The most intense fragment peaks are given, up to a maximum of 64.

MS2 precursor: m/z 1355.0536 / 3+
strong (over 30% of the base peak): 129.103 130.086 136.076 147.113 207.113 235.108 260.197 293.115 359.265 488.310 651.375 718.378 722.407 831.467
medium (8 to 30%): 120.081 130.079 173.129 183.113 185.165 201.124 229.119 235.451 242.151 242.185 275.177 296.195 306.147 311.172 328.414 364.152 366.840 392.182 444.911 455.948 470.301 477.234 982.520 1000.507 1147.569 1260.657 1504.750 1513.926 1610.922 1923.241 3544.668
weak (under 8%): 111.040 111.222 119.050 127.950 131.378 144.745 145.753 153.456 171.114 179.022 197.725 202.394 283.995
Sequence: AYEIAGLLGDIGGQMGLFIGASILTVLELFDYAYEVIK [0.90]
PTMs: none; Molecular formula: C191H296N40O55S; Calculated mass: 4062.1315 Da; Mass error: +1.8 ppm; Intensity explained: 80%; Bonds covered: 14 of 37; Source protein: Acid-sensing ion channel 1 (ASIC1, P78348); Residues: 425-462; Neutral mass: 4062.139 Da; Residues the ladder does not order: A1-Y2, A5-L7, G9-E28, D31-Y32
Annotation: 147.113 is y1, 359.265 is y3, 136.076 is imm(Y), 260.197 is y2, 130.086 is y1-NH3, 488.310 is y4, 207.113 is a2, 651.375 is y5, 129.103 is y1-H2O, 718.378 is b7, 293.115 is YE internal, 235.108 is b2, 831.467 is b8, 722.407 is y6, 1000.507 is y8, 1147.569 is y9, 120.081 is imm(F), 1260.657 is y10, 364.152 is b3, 201.124 is SI internal, 477.234 is b4, 392.182 is YEV internal, 470.301 is y4-H2O, 173.129 is SI-CO internal, 183.113 is SI-H2O internal, 229.119 is DI internal, 242.185 is y2-H2O, 242.151 is IAG internal, 171.114 is GL internal

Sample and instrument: Sample organism: Homo sapiens. Protein cleavage by trypsin. The experiment used HCD for fragmentation.